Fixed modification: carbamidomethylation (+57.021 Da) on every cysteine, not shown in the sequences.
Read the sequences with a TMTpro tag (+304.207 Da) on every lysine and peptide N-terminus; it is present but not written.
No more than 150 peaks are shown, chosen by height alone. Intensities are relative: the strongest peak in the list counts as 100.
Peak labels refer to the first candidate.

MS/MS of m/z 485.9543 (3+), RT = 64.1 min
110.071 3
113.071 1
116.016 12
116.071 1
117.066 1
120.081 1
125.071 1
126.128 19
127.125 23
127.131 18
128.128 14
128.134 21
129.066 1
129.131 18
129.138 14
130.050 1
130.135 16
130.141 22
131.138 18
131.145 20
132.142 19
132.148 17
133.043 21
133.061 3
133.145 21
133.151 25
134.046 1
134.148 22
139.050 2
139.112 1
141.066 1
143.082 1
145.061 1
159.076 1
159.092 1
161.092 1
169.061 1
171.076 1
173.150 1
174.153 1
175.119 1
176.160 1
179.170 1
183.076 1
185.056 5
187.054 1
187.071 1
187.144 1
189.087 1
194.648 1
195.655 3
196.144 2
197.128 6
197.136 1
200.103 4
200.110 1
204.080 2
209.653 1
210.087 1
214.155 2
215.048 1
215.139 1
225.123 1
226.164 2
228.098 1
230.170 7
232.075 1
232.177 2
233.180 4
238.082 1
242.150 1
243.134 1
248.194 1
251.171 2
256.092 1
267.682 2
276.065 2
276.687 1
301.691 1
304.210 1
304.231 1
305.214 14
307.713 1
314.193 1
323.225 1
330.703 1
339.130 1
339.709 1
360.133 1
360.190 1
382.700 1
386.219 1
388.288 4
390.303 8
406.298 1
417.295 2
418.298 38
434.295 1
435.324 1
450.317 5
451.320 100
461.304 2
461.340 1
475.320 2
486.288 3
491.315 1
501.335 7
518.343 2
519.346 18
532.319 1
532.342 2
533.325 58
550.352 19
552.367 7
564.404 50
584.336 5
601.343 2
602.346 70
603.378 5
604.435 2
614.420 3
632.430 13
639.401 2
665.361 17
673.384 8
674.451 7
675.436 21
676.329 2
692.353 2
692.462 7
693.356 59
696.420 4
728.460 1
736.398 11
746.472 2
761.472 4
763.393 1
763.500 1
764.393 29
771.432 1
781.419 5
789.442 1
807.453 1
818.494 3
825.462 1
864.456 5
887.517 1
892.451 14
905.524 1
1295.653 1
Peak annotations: 451.320 = y1 +K; 226.164 = y1(2+); 564.404 = y2 +L; 692.462 = y3 +Q; 763.500 = y4 +A; 418.298 = b1 +L; 533.325 = b2 +D; 693.356 = b3 +C; 764.393 = b4 +A; 892.451 = b5 +Q; 434.295 = y1-NH3; 674.451 = y3-H2O; 675.436 = y3-NH3; 746.472 = y4-NH3; 390.303 = a1; 665.361 = a3; 736.398 = a4; 864.456 = a5; 200.103 = int AQ; 204.080 = int CA-CO; 214.155 = int QL-CO; 232.075 = int CA; 242.150 = int QL; 276.065 = int DC; 360.133 = int CAQ; 133.043 = C(cam) immonium; 305.214 = tag ion; 126.128 = tag reporter; 127.125 = tag reporter; 127.131 = tag reporter; 128.128 = tag reporter; 128.134 = tag reporter; 129.131 = tag reporter; 129.138 = tag reporter; 130.135 = tag reporter; 130.141 = tag reporter; 131.138 = tag reporter; 131.145 = tag reporter; 132.142 = tag reporter; 132.148 = tag reporter; 133.145 = tag reporter; 133.151 = tag reporter; 134.148 = tag reporter
Best hit: LDCAQLK [confident]
Chemical formula: C51[13C]14H112N12[15N]4O18S | Calculated mass: 1454.8412 Da | Precursor error: -0.1 ppm | Share of listed intensity explained: 72% | Cleavages seen: 6 of 6 | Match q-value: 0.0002 | Protein match: 2',3'-cyclic-nucleotide 3'-phosphodiesterase (Cnp, P13233) | Residues the ladder does not order: none

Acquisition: Sample origin: Rattus norvegicus. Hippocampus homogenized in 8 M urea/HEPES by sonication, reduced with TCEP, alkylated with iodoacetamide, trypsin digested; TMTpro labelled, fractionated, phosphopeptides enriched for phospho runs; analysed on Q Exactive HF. The sample: material: hippocampus; time: young adult (8 weeks old at start); tmt mix: ethanol gavage and water gavage rats; fraction: 8. The enzyme used for digestion was trypsin. The spectra were recorded on Q Exactive HF.